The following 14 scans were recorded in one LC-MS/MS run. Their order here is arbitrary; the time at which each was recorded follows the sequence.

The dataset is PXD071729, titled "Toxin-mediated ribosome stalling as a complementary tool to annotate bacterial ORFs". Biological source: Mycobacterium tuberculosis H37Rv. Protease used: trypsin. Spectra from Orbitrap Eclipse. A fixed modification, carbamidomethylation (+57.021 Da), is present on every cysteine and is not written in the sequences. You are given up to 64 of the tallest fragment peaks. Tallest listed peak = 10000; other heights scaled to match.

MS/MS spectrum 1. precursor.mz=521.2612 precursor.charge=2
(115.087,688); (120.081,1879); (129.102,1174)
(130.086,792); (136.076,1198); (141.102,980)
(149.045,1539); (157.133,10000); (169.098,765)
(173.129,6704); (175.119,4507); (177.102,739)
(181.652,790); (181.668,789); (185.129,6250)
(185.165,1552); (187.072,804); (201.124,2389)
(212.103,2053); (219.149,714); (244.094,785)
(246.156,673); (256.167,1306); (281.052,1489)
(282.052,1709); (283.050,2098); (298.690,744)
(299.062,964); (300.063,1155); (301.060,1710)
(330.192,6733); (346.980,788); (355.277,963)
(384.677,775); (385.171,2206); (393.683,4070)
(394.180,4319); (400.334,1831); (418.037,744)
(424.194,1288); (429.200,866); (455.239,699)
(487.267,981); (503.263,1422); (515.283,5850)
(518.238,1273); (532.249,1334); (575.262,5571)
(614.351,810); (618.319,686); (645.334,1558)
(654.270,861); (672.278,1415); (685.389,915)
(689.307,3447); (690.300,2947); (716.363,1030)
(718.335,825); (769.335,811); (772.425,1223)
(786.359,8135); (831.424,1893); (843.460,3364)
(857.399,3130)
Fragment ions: [(175.119, "y1"), (518.238, "y4"), (575.262, "y5"), (689.307, "y6"), (786.359, "y7"), (393.683, "y7^2"), (857.399, "y8"), (429.200, "y8^2"), (185.129, "b2"), (256.167, "b3"), (672.278, "y6-17"), (769.335, "y7-17"), (384.677, "y7-18^2"), (385.171, "y7-17^2"), (157.133, "a2"), (141.102, "int AP-28"), (169.098, "int AP"), (212.103, "int PN")]
Suggested sequence: AIAPNGPMDR 0.99
RT (min): 68.1

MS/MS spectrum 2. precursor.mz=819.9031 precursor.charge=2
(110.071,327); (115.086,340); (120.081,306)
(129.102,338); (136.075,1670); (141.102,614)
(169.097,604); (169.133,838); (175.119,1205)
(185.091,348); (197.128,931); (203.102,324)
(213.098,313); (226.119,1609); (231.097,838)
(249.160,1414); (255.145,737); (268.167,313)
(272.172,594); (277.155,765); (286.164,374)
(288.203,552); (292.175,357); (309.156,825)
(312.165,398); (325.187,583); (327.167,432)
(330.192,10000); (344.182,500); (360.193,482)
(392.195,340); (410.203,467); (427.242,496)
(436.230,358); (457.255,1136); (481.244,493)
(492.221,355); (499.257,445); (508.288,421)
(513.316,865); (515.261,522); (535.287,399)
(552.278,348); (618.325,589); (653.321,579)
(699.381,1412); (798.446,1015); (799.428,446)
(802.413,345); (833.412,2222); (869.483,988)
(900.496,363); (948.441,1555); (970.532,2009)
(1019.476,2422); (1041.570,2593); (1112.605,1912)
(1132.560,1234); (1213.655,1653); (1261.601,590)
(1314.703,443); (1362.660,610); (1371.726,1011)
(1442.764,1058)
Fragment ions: [(175.119, "y1"), (288.203, "y2"), (618.325, "y5"), (833.412, "y7"), (948.441, "y8"), (1019.476, "y9"), (1132.560, "y10"), (1261.601, "y11"), (1362.660, "y12"), (277.155, "b2"), (360.193, "b3-18"), (249.160, "a2"), (344.182, "int TEL"), (136.075, "imm. Y")]
Suggested sequence: LYTELADSQSNELR 0.99
RT (min): 89.2

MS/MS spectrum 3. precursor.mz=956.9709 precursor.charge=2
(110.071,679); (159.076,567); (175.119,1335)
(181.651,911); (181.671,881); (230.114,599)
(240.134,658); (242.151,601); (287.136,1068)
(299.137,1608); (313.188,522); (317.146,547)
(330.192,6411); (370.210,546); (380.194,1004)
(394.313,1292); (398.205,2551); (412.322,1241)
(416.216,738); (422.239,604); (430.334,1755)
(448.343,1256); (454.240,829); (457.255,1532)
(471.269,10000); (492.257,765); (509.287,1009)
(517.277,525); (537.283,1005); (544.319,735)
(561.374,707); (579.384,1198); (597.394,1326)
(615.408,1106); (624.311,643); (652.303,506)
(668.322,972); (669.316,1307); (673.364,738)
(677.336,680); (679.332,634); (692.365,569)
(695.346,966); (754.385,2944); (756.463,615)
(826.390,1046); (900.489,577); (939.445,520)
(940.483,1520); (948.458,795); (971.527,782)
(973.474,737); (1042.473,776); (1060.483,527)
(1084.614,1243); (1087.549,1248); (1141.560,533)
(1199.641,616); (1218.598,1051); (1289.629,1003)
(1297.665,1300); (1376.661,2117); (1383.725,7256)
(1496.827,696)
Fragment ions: [(175.119, "y1"), (471.269, "y4"), (754.385, "y7"), (940.483, "y9"), (1087.549, "y10"), (1218.598, "y11"), (1289.629, "y12"), (1376.661, "y13"), (287.136, "b3"), (537.283, "b5"), (624.311, "b6"), (695.346, "b7"), (826.390, "b8"), (1060.483, "b10"), (454.240, "y4-17"), (677.336, "b7-18"), (1042.473, "b10-18"), (1141.560, "b11-18"), (509.287, "a5"), (948.458, "parent-17^2"), (110.071, "imm. H")]
Suggested sequence: TANLHSAMFSVPADPAQR 0.99
Looks chimeric with: SAASVLPSDLANLEQAGLR [z=2] - b2 159.076, b3 230.114, b4 317.146, b5 416.216, y5 544.319, y6 673.364, y8 900.489, y9 971.527, y10 1084.614, y11 1199.641, y13 1383.725
RT (min): 115.7

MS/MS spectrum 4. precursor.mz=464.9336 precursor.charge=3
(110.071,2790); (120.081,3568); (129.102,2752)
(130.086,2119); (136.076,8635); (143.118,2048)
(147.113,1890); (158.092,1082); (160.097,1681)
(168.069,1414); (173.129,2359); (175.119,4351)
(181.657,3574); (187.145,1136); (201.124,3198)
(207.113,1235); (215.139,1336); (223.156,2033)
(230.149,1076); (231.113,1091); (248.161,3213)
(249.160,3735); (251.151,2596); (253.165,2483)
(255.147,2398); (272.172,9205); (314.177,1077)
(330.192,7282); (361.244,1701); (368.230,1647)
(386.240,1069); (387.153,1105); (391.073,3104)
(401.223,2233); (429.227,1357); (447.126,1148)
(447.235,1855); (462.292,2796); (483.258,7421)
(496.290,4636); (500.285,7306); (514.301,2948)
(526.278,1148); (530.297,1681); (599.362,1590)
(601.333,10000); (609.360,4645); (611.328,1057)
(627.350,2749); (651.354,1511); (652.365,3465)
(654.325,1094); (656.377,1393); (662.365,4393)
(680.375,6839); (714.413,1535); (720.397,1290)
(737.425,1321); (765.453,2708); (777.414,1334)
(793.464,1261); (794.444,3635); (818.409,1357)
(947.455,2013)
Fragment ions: [(147.113, "y1"), (248.161, "y2"), (361.244, "y3"), (462.292, "y4"), (609.360, "y5"), (737.425, "y6"), (794.444, "y7"), (386.240, "b4"), (500.285, "b5"), (599.362, "b6"), (656.377, "b7"), (129.102, "y1-18"), (130.086, "y1-17"), (230.149, "y2-18"), (720.397, "y6-17"), (777.414, "y7-17"), (368.230, "b4-18"), (483.258, "b5-17"), (120.081, "imm. F")]
Suggested sequence: KGISNVGQFTLTK 0.99
RT (min): 111.1

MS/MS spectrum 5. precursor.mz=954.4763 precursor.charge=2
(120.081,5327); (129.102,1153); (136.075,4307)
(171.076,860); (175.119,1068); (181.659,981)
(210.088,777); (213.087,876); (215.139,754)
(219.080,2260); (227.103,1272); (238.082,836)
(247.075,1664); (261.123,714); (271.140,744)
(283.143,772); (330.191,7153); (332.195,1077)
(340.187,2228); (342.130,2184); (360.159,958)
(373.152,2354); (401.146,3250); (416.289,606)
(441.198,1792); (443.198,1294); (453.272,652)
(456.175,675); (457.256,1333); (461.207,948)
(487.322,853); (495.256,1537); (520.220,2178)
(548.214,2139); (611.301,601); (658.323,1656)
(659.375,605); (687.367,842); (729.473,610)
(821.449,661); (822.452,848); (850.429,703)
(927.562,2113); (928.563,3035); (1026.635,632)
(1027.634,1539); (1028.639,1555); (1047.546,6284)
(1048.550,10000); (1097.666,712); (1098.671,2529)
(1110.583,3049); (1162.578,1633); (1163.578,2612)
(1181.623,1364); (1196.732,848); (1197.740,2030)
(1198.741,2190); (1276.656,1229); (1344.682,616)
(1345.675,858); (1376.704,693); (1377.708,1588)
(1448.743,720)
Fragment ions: [(175.119, "y1"), (821.449, "y7"), (1047.546, "y9"), (1162.578, "y10"), (1376.704, "y12"), (247.075, "b2"), (360.159, "b3"), (461.207, "b4"), (443.198, "b4-18"), (219.080, "a2"), (136.075, "imm. Y")]
Suggested sequence: DMLTATLDPELAGLYER 0.99
RT (min): 124.7

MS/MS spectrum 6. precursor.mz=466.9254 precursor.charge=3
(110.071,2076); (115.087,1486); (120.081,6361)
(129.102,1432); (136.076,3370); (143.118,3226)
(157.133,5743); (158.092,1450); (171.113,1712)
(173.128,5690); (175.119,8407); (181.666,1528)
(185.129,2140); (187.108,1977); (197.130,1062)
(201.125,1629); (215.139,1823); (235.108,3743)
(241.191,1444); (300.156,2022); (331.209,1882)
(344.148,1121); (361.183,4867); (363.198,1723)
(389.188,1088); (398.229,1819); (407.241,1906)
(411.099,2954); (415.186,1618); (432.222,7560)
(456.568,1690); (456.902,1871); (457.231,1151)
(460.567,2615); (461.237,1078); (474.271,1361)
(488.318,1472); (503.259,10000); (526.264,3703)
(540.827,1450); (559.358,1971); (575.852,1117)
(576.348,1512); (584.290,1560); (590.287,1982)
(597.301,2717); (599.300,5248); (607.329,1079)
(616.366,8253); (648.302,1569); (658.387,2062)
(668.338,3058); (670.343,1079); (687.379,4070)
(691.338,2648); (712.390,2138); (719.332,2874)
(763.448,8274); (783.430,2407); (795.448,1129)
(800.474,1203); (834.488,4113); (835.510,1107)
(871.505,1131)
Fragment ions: [(175.119, "y1"), (361.183, "y3"), (432.222, "y4"), (503.259, "y5"), (687.379, "y7"), (871.505, "y9"), (185.129, "b2"), (300.156, "b3"), (599.300, "b6"), (712.390, "b7"), (783.430, "b8"), (158.092, "y1-17"), (157.133, "a2"), (344.148, "int DVE"), (415.186, "int DVEA"), (457.231, "int LDVE")]
Suggested sequence: ALDVEALALAAGER 0.99
RT (min): 116.9

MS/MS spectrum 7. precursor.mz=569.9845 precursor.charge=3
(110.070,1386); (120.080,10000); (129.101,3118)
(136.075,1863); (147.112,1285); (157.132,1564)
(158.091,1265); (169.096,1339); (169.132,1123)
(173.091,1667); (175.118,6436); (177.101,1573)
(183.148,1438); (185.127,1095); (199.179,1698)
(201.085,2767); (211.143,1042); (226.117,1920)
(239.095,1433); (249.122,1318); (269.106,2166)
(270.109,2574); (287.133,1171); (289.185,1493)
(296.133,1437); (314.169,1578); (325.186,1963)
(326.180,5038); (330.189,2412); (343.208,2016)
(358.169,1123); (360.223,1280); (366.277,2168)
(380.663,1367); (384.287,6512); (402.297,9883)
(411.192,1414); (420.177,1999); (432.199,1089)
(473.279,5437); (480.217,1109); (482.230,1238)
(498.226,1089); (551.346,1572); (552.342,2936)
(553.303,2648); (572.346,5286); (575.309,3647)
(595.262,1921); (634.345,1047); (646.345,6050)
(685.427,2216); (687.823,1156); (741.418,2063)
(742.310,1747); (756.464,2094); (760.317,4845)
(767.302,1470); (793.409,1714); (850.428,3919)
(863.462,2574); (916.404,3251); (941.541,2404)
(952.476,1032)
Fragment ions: [(175.118, "y1"), (473.279, "y5"), (572.346, "y6"), (685.427, "y7"), (756.464, "y8"), (941.541, "y10"), (201.085, "b2"), (314.169, "b3"), (158.091, "y1-17"), (173.091, "a2"), (411.192, "int PQGQ"), (482.230, "int PQGQA")]
Suggested sequence: AEILDPQGQAIVGALGR 0.99
Looks chimeric with: TGHTTFDVGFANTAAAK [z=3] - y1 147.112, y3 289.185, b3 296.133, y4 360.223, b5 498.226, y6 575.309, y7 646.345, b7 760.317, y8 793.409, b9 916.404
RT (min): 105.0

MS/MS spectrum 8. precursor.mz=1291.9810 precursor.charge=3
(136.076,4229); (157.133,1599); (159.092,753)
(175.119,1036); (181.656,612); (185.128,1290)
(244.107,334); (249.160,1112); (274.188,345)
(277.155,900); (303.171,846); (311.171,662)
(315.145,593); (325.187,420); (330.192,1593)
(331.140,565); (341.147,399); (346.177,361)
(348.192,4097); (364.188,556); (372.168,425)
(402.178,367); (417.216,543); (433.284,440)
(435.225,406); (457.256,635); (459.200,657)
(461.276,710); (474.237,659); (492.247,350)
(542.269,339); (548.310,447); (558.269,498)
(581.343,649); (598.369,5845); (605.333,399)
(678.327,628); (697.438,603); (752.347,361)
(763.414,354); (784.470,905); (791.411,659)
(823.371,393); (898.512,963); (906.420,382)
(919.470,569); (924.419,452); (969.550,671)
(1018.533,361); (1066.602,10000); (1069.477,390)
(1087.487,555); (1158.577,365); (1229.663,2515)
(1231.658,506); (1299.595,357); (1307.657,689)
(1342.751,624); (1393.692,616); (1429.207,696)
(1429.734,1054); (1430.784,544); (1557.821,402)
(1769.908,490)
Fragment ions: [(175.119, "y1"), (274.188, "y2"), (598.369, "y5"), (697.438, "y6"), (784.470, "y7"), (898.512, "y8"), (969.550, "y9"), (1066.602, "y10"), (1229.663, "y11"), (1342.751, "y12"), (1769.908, "y16"), (185.128, "b2"), (348.192, "b3"), (461.276, "b4"), (548.310, "b5"), (605.333, "b6"), (791.411, "b7"), (919.470, "b8"), (1018.533, "b9"), (581.343, "y5-17"), (157.133, "a2"), (433.284, "a4"), (763.414, "a7"), (244.107, "int GW"), (249.160, "int IY-28"), (277.155, "int IY"), (315.145, "int WQ"), (325.187, "int VPQ"), (331.140, "int SGW"), (341.147, "int PDQ"), (346.177, "int YLS-18"), (364.188, "int YLS"), (372.168, "int GWQ"), (402.178, "int HTY"), (459.200, "int SGWQ"), (492.247, "int QSLY"), (136.076, "imm. Y"), (159.092, "imm. W")]
Suggested sequence: AIYLSGWQVAGDANLSGHTYPDQSLYPANSVPQVVR 0.99
RT (min): 129.0

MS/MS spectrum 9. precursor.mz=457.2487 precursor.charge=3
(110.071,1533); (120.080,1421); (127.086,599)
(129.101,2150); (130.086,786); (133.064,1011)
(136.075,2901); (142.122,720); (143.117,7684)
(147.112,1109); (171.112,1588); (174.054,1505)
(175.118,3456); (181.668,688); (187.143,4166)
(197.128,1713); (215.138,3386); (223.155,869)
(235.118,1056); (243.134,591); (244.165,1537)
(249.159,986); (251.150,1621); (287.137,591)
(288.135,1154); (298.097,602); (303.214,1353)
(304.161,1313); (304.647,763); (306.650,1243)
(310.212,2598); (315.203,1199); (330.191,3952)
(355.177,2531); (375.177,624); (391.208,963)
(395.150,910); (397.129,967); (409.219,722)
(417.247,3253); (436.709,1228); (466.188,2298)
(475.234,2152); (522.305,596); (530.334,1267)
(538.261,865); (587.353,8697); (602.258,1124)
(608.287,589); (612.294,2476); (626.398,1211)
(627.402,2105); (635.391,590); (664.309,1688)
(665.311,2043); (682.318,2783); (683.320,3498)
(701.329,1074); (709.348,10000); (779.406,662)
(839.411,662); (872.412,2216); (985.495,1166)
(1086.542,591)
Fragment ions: [(147.112, "y1"), (244.165, "y2"), (315.203, "y3"), (475.234, "y4"), (612.294, "y5"), (306.650, "y5^2"), (709.348, "y6"), (355.177, "y6^2"), (872.412, "y7"), (436.709, "y7^2"), (985.495, "y8"), (1086.542, "y9"), (171.112, "b2"), (129.101, "y1-18"), (130.086, "y1-17"), (143.117, "a2"), (395.150, "int PHC"), (466.188, "int PHCA"), (110.071, "imm. H"), (136.075, "imm. Y")]
Suggested sequence: AVLTLYPHCAPK 0.99
Looks chimeric with: HLGTESGVGLLER [z=3] - y1 175.118, b2 251.150, y2 304.161, b4 409.219, y3 417.247, y4 530.334, b5 538.261, y5 587.353, b7 682.318
RT (min): 119.0

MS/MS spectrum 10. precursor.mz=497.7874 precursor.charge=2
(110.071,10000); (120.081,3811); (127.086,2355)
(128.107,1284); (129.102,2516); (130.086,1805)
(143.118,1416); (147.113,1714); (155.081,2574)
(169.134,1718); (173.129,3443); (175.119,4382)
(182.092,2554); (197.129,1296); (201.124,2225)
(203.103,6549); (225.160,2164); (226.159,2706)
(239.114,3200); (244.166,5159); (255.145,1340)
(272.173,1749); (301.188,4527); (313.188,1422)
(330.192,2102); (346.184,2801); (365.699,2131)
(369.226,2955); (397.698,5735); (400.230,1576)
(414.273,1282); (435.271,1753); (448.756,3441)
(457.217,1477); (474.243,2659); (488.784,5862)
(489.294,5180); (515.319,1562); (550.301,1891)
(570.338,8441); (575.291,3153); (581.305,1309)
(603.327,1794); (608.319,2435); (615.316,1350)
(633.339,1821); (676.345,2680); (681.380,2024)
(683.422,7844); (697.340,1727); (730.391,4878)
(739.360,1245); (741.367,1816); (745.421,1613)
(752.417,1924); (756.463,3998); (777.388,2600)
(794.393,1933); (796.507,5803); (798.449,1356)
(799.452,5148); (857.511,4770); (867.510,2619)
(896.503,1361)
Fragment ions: [(147.113, "y1"), (244.166, "y2"), (301.188, "y3"), (414.273, "y4"), (515.319, "y5"), (756.463, "y7"), (857.511, "y8"), (239.114, "b2"), (581.305, "b5"), (129.102, "y1-18"), (130.086, "y1-17"), (313.188, "y6-18^2"), (488.784, "parent-18^2"), (110.071, "imm. H")]
Suggested sequence: HTLQTLGPK 0.99
RT (min): 95.7

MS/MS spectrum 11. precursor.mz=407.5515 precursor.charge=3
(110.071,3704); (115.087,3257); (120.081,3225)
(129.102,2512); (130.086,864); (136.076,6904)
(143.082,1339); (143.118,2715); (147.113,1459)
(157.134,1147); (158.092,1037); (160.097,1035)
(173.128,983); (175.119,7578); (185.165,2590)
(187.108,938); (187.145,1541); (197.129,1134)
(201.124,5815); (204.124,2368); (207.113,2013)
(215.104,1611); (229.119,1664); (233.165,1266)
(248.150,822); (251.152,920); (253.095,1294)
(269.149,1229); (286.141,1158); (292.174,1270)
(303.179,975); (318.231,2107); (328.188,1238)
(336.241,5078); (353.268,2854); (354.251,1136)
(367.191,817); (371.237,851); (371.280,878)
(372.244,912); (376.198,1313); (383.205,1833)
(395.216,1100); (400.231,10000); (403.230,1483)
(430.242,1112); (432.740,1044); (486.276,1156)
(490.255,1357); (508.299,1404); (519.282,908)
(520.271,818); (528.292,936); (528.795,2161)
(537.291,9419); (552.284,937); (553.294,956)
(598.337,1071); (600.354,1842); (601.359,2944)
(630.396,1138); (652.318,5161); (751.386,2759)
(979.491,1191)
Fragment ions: [(175.119, "y1"), (303.179, "y3"), (400.231, "y4"), (537.291, "y5"), (269.149, "y5^2"), (652.318, "y6"), (751.386, "y7"), (376.198, "y7^2"), (432.740, "y8^2"), (979.491, "y9"), (490.255, "y9^2"), (143.082, "b2"), (158.092, "y1-17"), (383.205, "y4-17"), (367.191, "y7-18^2"), (115.087, "a2"), (187.108, "int VD-28"), (201.124, "int DL-28"), (215.104, "int VD"), (229.119, "int DL"), (253.095, "int DH"), (286.141, "int AVD"), (328.188, "int VDL"), (110.071, "imm. H")]
Suggested sequence: AAVDLVDHPGAR 0.99
RT (min): 96.4

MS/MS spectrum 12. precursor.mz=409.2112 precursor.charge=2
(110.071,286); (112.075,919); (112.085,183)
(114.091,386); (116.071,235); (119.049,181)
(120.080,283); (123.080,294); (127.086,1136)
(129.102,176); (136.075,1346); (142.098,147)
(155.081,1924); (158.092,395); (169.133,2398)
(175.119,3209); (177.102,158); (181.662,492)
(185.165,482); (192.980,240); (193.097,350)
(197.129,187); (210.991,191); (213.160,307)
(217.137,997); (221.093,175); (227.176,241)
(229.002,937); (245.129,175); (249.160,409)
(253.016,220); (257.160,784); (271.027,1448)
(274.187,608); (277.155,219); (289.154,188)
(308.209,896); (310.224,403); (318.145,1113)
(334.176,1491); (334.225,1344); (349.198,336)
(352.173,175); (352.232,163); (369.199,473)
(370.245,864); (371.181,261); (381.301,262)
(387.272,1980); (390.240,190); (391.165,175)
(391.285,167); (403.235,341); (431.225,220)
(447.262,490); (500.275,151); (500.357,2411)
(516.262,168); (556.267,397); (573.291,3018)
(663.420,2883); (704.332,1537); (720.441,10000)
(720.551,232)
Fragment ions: [(175.119, "y1"), (369.199, "y3"), (516.262, "y4"), (573.291, "y5"), (704.332, "y6"), (245.129, "b2"), (158.092, "y1-17"), (352.173, "y3-17"), (556.267, "y5-17"), (217.137, "a2"), (110.071, "imm. H"), (120.080, "imm. F")]
Suggested sequence: LMGFGHR 0.95
RT (min): 116.7

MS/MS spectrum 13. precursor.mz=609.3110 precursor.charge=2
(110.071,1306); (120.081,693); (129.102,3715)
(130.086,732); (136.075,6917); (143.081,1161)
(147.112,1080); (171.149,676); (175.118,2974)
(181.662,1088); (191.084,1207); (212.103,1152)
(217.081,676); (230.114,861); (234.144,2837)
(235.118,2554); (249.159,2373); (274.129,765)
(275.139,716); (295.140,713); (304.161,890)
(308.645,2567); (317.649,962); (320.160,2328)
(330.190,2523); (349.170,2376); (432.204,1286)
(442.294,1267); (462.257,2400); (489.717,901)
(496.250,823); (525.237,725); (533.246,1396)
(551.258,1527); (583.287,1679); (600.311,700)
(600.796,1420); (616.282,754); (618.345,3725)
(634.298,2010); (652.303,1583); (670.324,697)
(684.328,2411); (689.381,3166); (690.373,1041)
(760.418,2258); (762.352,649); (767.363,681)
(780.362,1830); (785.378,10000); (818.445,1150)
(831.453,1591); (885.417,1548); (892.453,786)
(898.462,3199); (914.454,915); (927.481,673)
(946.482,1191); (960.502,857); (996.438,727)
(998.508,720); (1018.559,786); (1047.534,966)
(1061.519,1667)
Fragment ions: [(175.118, "y1"), (496.250, "y4"), (583.287, "y5"), (684.328, "y6"), (785.378, "y7"), (898.462, "y8"), (1061.519, "y9"), (320.160, "b3"), (767.363, "y7-18"), (129.102, "a2"), (600.311, "parent-18^2"), (600.796, "parent-17^2"), (120.081, "imm. F"), (136.075, "imm. Y")]
Suggested sequence: GVYITTSSFSR 0.99
Looks chimeric with: HPGGTTTQTDAAAGVLDSK [z=3] - y1 147.112, y2 234.144, b2 235.118, y3 349.170, y4 462.257, b6 551.258, y6 618.345, b7 652.303, y7 689.381, y8 760.418, b8 780.362, y9 831.453, y10 946.482, b10 996.438, y11 1047.534
RT (min): 91.7

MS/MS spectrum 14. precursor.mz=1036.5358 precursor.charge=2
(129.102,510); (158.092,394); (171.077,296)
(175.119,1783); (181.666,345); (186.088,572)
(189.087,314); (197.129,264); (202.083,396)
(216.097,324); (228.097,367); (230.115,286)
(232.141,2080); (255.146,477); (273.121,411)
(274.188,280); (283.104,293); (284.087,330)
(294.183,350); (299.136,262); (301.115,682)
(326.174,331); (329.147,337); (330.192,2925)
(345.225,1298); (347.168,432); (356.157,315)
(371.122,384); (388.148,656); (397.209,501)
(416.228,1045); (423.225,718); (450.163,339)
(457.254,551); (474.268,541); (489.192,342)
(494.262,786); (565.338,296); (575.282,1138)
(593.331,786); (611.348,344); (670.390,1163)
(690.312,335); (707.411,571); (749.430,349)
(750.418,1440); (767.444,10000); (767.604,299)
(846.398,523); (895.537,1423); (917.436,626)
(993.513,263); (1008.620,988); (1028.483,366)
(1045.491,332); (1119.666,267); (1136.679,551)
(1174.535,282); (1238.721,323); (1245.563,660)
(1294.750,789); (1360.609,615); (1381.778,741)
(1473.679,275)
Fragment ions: [(175.119, "y1"), (274.188, "y2"), (345.225, "y3"), (474.268, "y4"), (670.390, "y6"), (767.444, "y7"), (895.537, "y8"), (1008.620, "y9"), (1136.679, "y10"), (1294.750, "y12"), (1381.778, "y13"), (189.087, "b2"), (489.192, "b5"), (158.092, "y1-17"), (749.430, "y7-18"), (750.418, "y7-17"), (171.077, "b2-18"), (299.136, "b3-18"), (356.157, "b4-18"), (186.088, "int QG"), (197.129, "int PV"), (216.097, "int SQ"), (230.115, "int TQ"), (273.121, "int SQG"), (294.183, "int PPV"), (301.115, "int QGD"), (326.174, "int PVE"), (388.148, "int SQGD"), (397.209, "int PVEA"), (423.225, "int PPVE"), (494.262, "int PPVEA"), (593.331, "int PPVEAV")]
Suggested sequence: TSQGDTTSGTQLKPPVEAVR 0.99
Looks chimeric with: VSNADLLDAEQAGVDVEDGR [z=2] - y2 232.141, y3 347.168, y5 575.282, y8 846.398, y9 917.436, y10 1045.491, y11 1174.535, y14 1473.679
RT (min): 94.0